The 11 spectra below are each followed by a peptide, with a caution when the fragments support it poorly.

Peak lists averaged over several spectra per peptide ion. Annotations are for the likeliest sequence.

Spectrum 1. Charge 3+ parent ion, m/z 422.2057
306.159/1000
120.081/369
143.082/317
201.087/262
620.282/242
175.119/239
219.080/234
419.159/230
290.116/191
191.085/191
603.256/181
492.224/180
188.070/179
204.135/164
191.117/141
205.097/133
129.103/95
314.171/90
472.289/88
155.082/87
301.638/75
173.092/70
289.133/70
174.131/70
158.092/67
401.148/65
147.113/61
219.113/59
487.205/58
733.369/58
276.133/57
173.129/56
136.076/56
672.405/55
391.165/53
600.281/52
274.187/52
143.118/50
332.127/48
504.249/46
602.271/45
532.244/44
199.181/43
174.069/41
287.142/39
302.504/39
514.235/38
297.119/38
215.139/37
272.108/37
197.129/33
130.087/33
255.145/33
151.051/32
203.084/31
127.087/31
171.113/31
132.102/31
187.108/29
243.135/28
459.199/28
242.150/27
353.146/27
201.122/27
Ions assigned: [(175.119, "y1 +R"), (306.159, "y2 +M"), (492.224, "y4 +AD"), (620.282, "y5 +Q"), (733.369, "y6 +I"), (219.080, "b2 +SM"), (290.116, "b3 +A"), (419.159, "b4 +E"), (532.244, "b5 +I"), (158.092, "y1-NH3"), (289.133, "y2-NH3"), (602.271, "y5-H2O"), (603.256, "y5-NH3"), (301.638, "y5-H2O(2+)"), (272.108, "b3-H2O"), (401.148, "b4-H2O"), (514.235, "b5-H2O"), (191.085, "a2"), (391.165, "a4"), (504.249, "a5"), (173.092, "int. AE-CO"), (201.087, "int. AE"), (203.084, "int. MA"), (215.139, "int. EI-CO"), (242.150, "int. IQ"), (243.135, "int. EI"), (314.171, "int. AEI"), (332.127, "int. MAE")]
Match: SMAEIIQADMR [0.99]
Bond coverage: 8 of 10 | Order taken from the database: S1-M2, A8-D9

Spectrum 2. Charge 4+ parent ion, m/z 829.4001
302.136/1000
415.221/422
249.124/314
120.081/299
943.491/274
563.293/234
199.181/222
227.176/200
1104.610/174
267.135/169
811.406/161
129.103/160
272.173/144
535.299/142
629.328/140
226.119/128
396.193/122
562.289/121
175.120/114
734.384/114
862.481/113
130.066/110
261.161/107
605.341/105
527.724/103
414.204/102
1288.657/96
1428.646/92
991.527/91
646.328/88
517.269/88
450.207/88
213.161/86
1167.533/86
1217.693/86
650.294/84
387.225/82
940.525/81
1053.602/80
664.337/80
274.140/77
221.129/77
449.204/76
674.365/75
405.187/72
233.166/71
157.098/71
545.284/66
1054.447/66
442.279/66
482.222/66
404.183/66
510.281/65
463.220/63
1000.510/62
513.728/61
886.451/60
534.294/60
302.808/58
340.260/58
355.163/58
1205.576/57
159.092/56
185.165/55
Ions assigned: [(175.120, "y1 +R"), (272.173, "y2 +P"), (442.279, "y4 +GI"), (605.341, "y5 +Y"), (734.384, "y6 +E"), (862.481, "y7 +K"), (991.527, "y8 +E"), (1104.610, "y9 +L"), (1217.693, "y10 +I"), (943.491, "y16(2+)"), (629.328, "y16(3+)"), (650.294, "b6"), (1054.447, "b9 +PFC[Carbamidomethyl]"), (527.724, "b9(2+)"), (1167.533, "b10 +L"), (886.451, "y15-NH3(2+)"), (1428.646, "b24-NH3(2+)"), (157.098, "a2"), (355.163, "int. PQE"), (463.220, "int. EYGI"), (120.081, "immonium F")]
Match: SPVNDHPFC[Carbamidomethyl]LFN[Deamidated]PQEDAQILEKEYGIPR [0.90]
Bond coverage: 13 of 27 | Order taken from the database: S1-H6, P7-C9, F11-N12, P13-Q18, G25-I26

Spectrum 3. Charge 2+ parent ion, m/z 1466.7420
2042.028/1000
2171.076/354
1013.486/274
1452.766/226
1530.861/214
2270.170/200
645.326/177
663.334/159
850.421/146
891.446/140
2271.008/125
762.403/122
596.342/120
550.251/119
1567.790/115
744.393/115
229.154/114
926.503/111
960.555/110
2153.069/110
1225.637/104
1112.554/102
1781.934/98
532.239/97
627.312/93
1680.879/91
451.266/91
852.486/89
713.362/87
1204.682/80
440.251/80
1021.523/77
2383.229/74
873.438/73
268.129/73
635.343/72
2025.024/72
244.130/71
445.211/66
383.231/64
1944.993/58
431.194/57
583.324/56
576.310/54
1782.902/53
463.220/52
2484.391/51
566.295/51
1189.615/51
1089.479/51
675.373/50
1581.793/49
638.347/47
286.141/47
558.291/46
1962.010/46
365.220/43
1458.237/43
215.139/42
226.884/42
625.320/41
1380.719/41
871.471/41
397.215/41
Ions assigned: [(451.266, "y3 +LYR"), (566.295, "y4 +D"), (713.362, "y5 +F"), (850.421, "y6 +H"), (1013.486, "y7 +Y"), (1112.554, "y8 +V"), (1225.637, "y9 +L"), (1452.766, "y11 +NL"), (1567.790, "y12 +D"), (1680.879, "y13 +L"), (1781.934, "y14 +T"), (1944.993, "y15 +Y"), (2042.028, "y16 +P"), (1021.523, "y16(2+)"), (2171.076, "y17 +E"), (2270.170, "y18 +V"), (2383.229, "y19 +L"), (286.141, "b3 +SPT"), (550.251, "b5 +YT"), (663.334, "b6 +L"), (762.403, "b7 +V"), (891.446, "b8 +E"), (2025.024, "y16-NH3"), (2153.069, "y17-H2O"), (268.129, "b3-H2O"), (431.194, "b4-H2O"), (532.239, "b5-H2O"), (645.326, "b6-H2O"), (744.393, "b7-H2O"), (873.438, "b8-H2O"), (635.343, "a6"), (1458.237, "precursor-NH3(2+)"), (215.139, "int. TL"), (463.220, "int. PTYT"), (576.310, "int. PTYTL"), (675.373, "int. PTYTLV")]
Match: SPTYTLVEPYTLDNLLVYHFDLYR [0.99]
Bond coverage: 17 of 23 | Order taken from the database: S1-T3, Y4-T5, N14-L15, L22-R24

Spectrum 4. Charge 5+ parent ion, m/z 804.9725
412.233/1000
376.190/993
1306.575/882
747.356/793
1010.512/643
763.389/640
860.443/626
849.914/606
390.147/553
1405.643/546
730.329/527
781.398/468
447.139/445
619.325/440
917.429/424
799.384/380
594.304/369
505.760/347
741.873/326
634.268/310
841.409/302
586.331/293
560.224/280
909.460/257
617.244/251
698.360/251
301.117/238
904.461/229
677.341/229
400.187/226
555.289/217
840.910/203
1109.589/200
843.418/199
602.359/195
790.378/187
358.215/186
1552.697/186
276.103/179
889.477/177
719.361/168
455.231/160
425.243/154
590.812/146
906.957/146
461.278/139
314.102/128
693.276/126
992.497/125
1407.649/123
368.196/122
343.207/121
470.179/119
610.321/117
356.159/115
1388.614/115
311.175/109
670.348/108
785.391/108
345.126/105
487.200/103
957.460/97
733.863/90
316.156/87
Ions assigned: [(276.103, "b3 +SGM"), (390.147, "b4 +N"), (487.200, "b5 +P"), (634.268, "b6 +F"), (747.356, "b7 +L"), (860.443, "b8 +L"), (1306.575, "b12"), (1405.643, "b13 +V"), (1552.697, "b14 +F"), (470.179, "b5-NH3"), (617.244, "b6-NH3"), (730.329, "b7-NH3"), (843.418, "b8-NH3"), (957.460, "b9-H2O"), (1388.614, "b13-NH3"), (719.361, "a7"), (316.156, "int. LDS"), (358.215, "int. PFL"), (376.190, "int. FID"), (447.139, "int. DSED"), (586.331, "int. PFLLD")]
Match: SGMNPFLLDSEDVFIDLLTDSGTGAVTQSMQAAMMRGD [0.60]

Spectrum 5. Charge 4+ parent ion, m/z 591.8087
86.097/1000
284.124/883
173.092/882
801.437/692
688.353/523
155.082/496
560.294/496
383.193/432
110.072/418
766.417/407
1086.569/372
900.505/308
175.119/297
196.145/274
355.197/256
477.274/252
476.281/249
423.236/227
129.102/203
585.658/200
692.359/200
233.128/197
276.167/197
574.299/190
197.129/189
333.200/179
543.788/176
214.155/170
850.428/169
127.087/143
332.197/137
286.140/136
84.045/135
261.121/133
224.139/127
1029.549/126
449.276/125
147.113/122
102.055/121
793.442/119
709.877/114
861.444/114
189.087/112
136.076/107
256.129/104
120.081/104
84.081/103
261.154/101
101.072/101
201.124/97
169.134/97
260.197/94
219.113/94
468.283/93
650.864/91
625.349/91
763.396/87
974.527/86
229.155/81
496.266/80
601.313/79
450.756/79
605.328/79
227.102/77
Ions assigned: [(175.119, "y1 +R"), (276.167, "y2 +T"), (423.236, "y3 +F"), (560.294, "y4 +H"), (688.353, "y5 +Q"), (801.437, "y6 +L"), (900.505, "y7 +V"), (450.756, "y7(2+)"), (1029.549, "y8 +E"), (1086.569, "y9 +G"), (543.788, "y9(2+)"), (127.087, "int. PG-CO"), (155.082, "int. PG"), (189.087, "int. ST"), (284.124, "int. PGE"), (286.140, "int. GEV"), (383.193, "int. PGEV"), (468.283, "int. ELPK"), (84.045, "immonium E-H2O"), (84.081, "immonium K-NH3"), (86.097, "immonium L/I"), (101.072, "immonium Q"), (102.055, "immonium E"), (110.072, "immonium H"), (120.081, "immonium F")]
Match: SHSTIELPKGMPGEVLQHFTR [0.90]
Bond coverage: 9 of 20 | Order taken from the database: S1-P12

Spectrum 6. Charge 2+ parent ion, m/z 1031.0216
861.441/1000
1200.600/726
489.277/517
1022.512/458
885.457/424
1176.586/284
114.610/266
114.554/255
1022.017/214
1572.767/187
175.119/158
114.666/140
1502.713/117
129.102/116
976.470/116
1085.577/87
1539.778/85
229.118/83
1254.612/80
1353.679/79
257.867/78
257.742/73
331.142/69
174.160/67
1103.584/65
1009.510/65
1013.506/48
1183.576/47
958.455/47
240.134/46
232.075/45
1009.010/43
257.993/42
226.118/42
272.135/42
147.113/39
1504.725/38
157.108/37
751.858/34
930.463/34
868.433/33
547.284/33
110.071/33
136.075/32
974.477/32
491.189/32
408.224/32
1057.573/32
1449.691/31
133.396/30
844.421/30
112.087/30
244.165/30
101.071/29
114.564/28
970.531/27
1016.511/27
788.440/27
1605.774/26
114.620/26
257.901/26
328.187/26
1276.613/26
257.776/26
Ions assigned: [(175.119, "y1 +R"), (489.277, "y4 +SLN"), (861.441, "y8"), (976.470, "y9 +N[Deamidated]"), (1176.586, "y11 +SL"), (1449.691, "y14 +TGD"), (1605.774, "y16 +GV"), (885.457, "b8"), (1085.577, "b10 +SL"), (1200.600, "b11 +N[Deamidated]"), (1572.767, "b15"), (157.108, "y1-H2O"), (272.135, "y2-NH3"), (844.421, "y8-NH3"), (958.455, "y9-H2O"), (868.433, "b8-NH3"), (1183.576, "b11-NH3"), (1353.679, "b13-NH3"), (1057.573, "a10"), (1022.017, "precursor-H2O(2+)"), (1022.512, "precursor-NH3(2+)"), (229.118, "int. LN[Deamidated]"), (112.087, "immonium R-NH3")]
Match: RIWGVTGDSLN[Deamidated]GLSDSLNR [0.90]
Bond coverage: 7 of 18 | Order taken from the database: R1-W3, G4-V5, T6-D8, S9-L10, G12-D15, S16-N18

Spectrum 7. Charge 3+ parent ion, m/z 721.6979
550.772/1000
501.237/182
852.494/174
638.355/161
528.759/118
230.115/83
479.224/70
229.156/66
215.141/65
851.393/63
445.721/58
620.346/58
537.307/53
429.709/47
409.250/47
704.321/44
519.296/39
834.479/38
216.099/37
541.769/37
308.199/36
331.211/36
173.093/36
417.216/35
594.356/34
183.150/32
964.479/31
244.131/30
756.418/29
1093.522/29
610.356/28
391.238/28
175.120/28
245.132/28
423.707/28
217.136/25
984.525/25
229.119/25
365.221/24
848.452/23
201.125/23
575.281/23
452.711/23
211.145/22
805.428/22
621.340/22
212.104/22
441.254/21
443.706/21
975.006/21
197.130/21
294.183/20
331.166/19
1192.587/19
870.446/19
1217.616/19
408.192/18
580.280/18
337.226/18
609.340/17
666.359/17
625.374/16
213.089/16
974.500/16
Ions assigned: [(175.120, "y1 +R"), (331.211, "y3 +GV"), (575.281, "y5 +ED"), (704.321, "y6 +E"), (851.393, "y7 +F"), (964.479, "y8 +L"), (1093.522, "y9 +E"), (1192.587, "y10 +V"), (974.500, "y17(2+)"), (216.099, "b2 +SQ"), (975.006, "y17(2+) iso1")]
Match: SQPPVFALMVELFEEDGVR [0.90]
Bond coverage: 9 of 18 | Order taken from the database: S1-Q2, P3-M9, E15-D16, G17-V18

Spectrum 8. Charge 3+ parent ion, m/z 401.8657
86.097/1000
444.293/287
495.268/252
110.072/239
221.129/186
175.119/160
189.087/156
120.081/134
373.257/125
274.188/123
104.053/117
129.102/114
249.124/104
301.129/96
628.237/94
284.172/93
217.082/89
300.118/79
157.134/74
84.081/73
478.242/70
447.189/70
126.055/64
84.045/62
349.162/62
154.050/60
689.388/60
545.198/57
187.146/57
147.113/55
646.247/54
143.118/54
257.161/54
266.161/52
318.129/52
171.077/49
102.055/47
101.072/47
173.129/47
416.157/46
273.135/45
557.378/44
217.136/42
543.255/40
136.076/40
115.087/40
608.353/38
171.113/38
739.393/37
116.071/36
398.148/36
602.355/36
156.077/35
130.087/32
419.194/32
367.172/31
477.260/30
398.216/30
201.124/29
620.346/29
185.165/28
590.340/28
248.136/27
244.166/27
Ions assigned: [(147.113, "y1 +K"), (284.172, "y2 +H"), (398.216, "y3 +N"), (495.268, "y4 +P"), (248.136, "y4(2+)"), (608.353, "y5 +I"), (739.393, "y6 +M"), (217.082, "b2 +SE"), (318.129, "b3 +T"), (129.102, "y1-H2O"), (130.087, "y1-NH3"), (266.161, "y2-H2O"), (477.260, "y4-H2O"), (478.242, "y4-NH3"), (300.118, "b3-H2O"), (447.189, "b4-H2O"), (189.087, "a2"), (221.129, "int. TF-CO"), (249.124, "int. TF"), (349.162, "int. PNH"), (84.045, "immonium E-H2O"), (84.081, "immonium K-NH3"), (86.097, "immonium L/I"), (102.055, "immonium E"), (104.053, "immonium M"), (110.072, "immonium H"), (120.081, "immonium F")]
Match: SETFMIPNHK [0.99]
Bond coverage: 8 of 9 | Order taken from the database: S1-E2

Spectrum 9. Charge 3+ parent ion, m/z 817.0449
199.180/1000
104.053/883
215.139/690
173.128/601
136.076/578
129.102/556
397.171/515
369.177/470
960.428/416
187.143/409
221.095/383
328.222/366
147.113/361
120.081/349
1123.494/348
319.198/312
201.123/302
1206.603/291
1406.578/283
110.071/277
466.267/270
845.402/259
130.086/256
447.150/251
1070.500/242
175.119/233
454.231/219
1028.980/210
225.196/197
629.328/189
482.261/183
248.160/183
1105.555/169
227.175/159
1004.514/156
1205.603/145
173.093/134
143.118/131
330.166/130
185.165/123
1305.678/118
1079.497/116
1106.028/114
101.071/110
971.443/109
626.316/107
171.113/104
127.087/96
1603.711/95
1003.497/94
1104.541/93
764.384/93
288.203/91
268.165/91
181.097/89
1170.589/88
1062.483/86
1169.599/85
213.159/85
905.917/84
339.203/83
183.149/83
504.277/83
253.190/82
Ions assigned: [(221.095, "y2 +MA"), (201.123, "b2 +SL"), (330.166, "b3 +E"), (1603.711, "b15"), (971.443, "b19(2+)"), (1028.980, "b20(2+) +D"), (1079.497, "b21(2+) +T"), (1070.500, "b21-H2O(2+)"), (1106.028, "b22-H2O(2+)"), (173.128, "a2"), (268.165, "int. PGL"), (339.203, "int. PGLA"), (454.231, "int. PGLAD"), (104.053, "immonium M"), (110.071, "immonium H")]
Match: SLEANNGHDGTWIAHPGLADTAMA [0.90]
Bond coverage: 7 of 23 | Order taken from the database: S1-L2, A4-H15, P16-A19, M23-A24

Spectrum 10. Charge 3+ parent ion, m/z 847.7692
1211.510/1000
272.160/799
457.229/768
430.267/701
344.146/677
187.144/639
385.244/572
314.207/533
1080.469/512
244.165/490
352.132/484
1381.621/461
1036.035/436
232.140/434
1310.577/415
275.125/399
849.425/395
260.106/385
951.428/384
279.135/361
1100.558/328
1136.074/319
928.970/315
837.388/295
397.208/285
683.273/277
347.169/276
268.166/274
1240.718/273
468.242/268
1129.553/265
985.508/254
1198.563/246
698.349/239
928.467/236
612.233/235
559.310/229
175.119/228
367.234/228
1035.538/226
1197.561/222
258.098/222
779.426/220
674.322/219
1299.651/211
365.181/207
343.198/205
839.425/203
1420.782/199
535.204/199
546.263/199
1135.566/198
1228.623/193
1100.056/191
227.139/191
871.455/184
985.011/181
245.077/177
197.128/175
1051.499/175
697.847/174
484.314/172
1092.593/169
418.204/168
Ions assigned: [(430.267, "y4"), (559.310, "y5 +E"), (1240.718, "y11"), (928.467, "y16(2+)"), (985.011, "y17(2+) +L"), (1035.538, "y18(2+) +T"), (1100.056, "y19(2+) +E"), (1135.566, "y20(2+) +A"), (272.160, "b3 +SAL"), (343.198, "b4 +A"), (1381.621, "b13-NH3"), (244.165, "a3"), (928.970, "y16(2+) iso1"), (985.508, "y17(2+) iso1"), (1036.035, "y18(2+) iso1"), (1100.558, "y19(2+) iso1"), (1136.074, "y20(2+) iso1")]
Match: SALAETLDNQEEPEKLTIEPSVK [0.90]
Bond coverage: 8 of 22 | Order taken from the database: S1-L3, D8-E12, P13-I18, P20-K23

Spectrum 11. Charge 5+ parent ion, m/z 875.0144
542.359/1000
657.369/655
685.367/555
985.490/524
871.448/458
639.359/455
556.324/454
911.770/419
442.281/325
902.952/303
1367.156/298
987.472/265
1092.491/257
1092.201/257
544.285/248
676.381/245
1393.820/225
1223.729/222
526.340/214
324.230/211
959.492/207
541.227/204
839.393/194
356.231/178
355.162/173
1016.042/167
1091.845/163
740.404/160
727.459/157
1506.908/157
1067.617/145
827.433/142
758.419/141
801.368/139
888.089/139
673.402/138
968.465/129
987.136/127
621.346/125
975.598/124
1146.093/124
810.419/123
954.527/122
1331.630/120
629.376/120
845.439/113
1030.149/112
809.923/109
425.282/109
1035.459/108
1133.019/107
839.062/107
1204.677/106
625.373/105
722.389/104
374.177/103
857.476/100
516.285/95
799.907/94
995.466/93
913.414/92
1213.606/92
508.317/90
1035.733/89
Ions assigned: [(442.281, "y4"), (556.324, "y5 +N"), (685.367, "y6 +E"), (871.448, "y7 +W"), (985.490, "y8 +N"), (1213.606, "y10 +DL"), (913.414, "b16(2+)"), (1133.019, "b19(2+) +YYL"), (801.368, "b20(3+) +H"), (839.062, "b21(3+) +L"), (1331.630, "b22(2+) +F"), (888.089, "b22(3+)"), (1367.156, "b23(2+) +A"), (911.770, "b23(3+)"), (987.136, "b25(3+) +PE"), (1091.845, "b28(3+) +QAD"), (968.465, "y8-NH3"), (355.162, "int. PEQ"), (541.227, "int. PEQAD"), (839.393, "b21(3+) iso1"), (987.472, "b25(3+) iso1")]
Match: SKFGGSAWHWHAESEQYYLHLFAPEQADLNWENPAVR [0.90]
Bond coverage: 14 of 36 | Order taken from the database: S1-Q16, Y17-L19, P24-E25, Q26-A27, P34-R37

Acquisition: The origin of the sample is Escherichia coli. Peptide fragmentation: HCD.